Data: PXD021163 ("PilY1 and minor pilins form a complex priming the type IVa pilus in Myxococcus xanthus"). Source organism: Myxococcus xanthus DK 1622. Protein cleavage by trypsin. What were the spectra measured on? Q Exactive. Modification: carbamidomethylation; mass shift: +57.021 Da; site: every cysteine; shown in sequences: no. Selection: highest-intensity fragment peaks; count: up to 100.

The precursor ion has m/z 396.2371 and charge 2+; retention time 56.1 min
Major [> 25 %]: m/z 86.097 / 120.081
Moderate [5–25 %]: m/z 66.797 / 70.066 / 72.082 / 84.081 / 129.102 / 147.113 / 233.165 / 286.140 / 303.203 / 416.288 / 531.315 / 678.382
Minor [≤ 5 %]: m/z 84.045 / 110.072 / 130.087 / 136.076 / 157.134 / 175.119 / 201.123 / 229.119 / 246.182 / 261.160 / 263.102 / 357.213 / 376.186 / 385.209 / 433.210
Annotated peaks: 147.113 [y1 +K] | 246.182 [y2 +V] | 303.203 [y3 +G] | 416.288 [y4 +L] | 531.315 [y5 +D] | 678.382 [y6 +F] | 261.160 [b2 +LF] | 376.186 [b3 +D] | 129.102 [y1-H2O] | 130.087 [y1-NH3] | 233.165 [a2] | 201.123 [internal-DL-CO] | 229.119 [internal-DL] | 263.102 [internal-FD] | 286.140 [internal-DLG] | 385.209 [internal-DLGV] | 433.210 [internal-FDLG] | 72.082 [imm V] | 84.081 [imm K-NH3] | 86.097 [imm L/I] | 120.081 [imm F]
Putative peptide: LFDLGVK (very strong, 99%)
Mods: none; Monoisotopic mass: 790.4589 Da; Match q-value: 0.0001; Protein: CinA-like protein (MXAN_1438, Q1DCC8); Location: 29-35; Organism: Myxococcus xanthus